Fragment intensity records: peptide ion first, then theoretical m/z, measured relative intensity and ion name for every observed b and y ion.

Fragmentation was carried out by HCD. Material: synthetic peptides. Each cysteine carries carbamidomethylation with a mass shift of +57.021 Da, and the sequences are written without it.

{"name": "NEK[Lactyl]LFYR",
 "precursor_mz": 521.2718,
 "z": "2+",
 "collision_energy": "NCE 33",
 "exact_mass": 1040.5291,
 "peak_list": [[175.119, 35, "y1"], [244.093, 20, "b2"], [338.182, 2, "y2"], [444.209, 6, "b3"], [798.451, 100, "y5"], [927.493, 45, "y6"]]}

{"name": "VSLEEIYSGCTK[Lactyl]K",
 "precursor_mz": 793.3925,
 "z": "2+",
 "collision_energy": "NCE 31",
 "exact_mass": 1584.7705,
 "peak_list": [[147.113, 34, "y1"], [187.108, 27, "b2"], [300.192, 100, "b3"], [347.229, 32, "y2"], [429.234, 26, "b4"], [448.277, 13, "y3"], [458.216, 5, "y7++"], [558.277, 22, "b5"], [608.307, 2, "y4"], [665.329, 78, "y5"], [671.361, 11, "b6"], [743.858, 1, "y12++"], [752.361, 2, "y6"], [834.424, 3, "b7"], [915.424, 4, "y7"]]}

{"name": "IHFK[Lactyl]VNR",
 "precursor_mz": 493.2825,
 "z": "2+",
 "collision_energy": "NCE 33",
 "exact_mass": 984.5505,
 "peak_list": [[175.119, 8, "y1"], [251.150, 34, "b2"], [289.162, 3, "y2"], [299.671, 1, "b4++"], [368.211, 1, "y5++"], [388.230, 7, "y3"], [398.219, 6, "b3"], [436.741, 70, "y6++"], [588.346, 24, "y4"], [598.335, 1, "b4"], [697.403, 1, "b5"], [735.415, 100, "y5"], [811.446, 1, "b6"], [872.474, 7, "y6"]]}

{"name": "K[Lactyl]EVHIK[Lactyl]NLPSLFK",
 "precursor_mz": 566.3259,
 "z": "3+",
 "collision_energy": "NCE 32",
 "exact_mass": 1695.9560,
 "peak_list": [[147.113, 53, "y1"], [204.136, 1, "y3++"], [283.650, 3, "b4++"], [294.181, 33, "y2"], [296.179, 22, "y5++"], [330.166, 11, "b2"], [407.265, 6, "y3"], [429.234, 21, "b3"], [440.250, 21, "b6++"], [494.297, 20, "y4"], [497.272, 44, "b7++"], [509.800, 8, "y8++"], [553.814, 9, "b8++"], [591.350, 100, "y5"], [602.340, 3, "b9++"], [634.872, 20, "y10++"], [679.377, 24, "b5"], [684.406, 16, "y11++"], [704.434, 5, "y6"], [748.927, 6, "y12++"], [818.477, 26, "y7"], [879.493, 13, "b6"], [993.536, 32, "b7"], [1018.593, 12, "y8"], [1106.620, 14, "b8"], [1131.677, 6, "y9"], [1203.673, 1, "b9"], [1290.705, 2, "b10"], [1403.789, 1, "b11"]]}

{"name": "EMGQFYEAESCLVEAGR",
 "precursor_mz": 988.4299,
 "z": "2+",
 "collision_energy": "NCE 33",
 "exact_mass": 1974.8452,
 "peak_list": [[175.119, 33, "y1"], [232.140, 19, "y2"], [261.090, 9, "b2"], [303.178, 40, "y3"], [432.220, 48, "y4"], [446.170, 13, "b4"], [531.289, 21, "y5"], [644.373, 10, "y6"], [756.302, 8, "b6"], [804.403, 22, "y7"], [891.435, 58, "y8"], [1020.478, 53, "y9"], [1091.515, 100, "y10"], [1220.558, 86, "y11"], [1383.621, 99, "y12"], [1530.689, 53, "y13"], [1715.769, 7, "y15"]]}

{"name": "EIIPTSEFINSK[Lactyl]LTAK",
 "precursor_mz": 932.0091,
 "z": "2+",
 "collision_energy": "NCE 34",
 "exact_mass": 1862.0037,
 "peak_list": [[147.113, 33, "y1"], [218.150, 11, "y2"], [243.134, 100, "b2"], [319.198, 18, "y3"], [432.282, 15, "y4"], [632.398, 8, "y5"], [719.430, 21, "y6"], [754.404, 22, "y13++"], [833.473, 40, "y7"], [946.557, 29, "y8"], [1093.625, 22, "y9"], [1222.668, 17, "y10"], [1309.700, 36, "y11"], [1410.747, 24, "y12"], [1507.800, 57, "y13"]]}

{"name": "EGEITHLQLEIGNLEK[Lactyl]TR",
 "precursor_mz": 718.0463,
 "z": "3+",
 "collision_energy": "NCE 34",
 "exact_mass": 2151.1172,
 "peak_list": [[175.119, 54, "y1"], [187.071, 8, "b2"], [276.167, 11, "y2"], [316.114, 6, "b3"], [454.727, 4, "b8++"], [476.283, 32, "y3"], [605.325, 63, "y4"], [667.305, 7, "b6"], [718.409, 41, "y5"], [780.389, 16, "b7"], [832.452, 28, "y6"], [889.474, 100, "y7"], [908.447, 26, "b8"], [1002.558, 35, "y8"], [1021.531, 15, "b9"], [1131.600, 10, "y9"], [1150.574, 31, "b10"], [1244.684, 9, "y10"], [1263.658, 6, "b11"]]}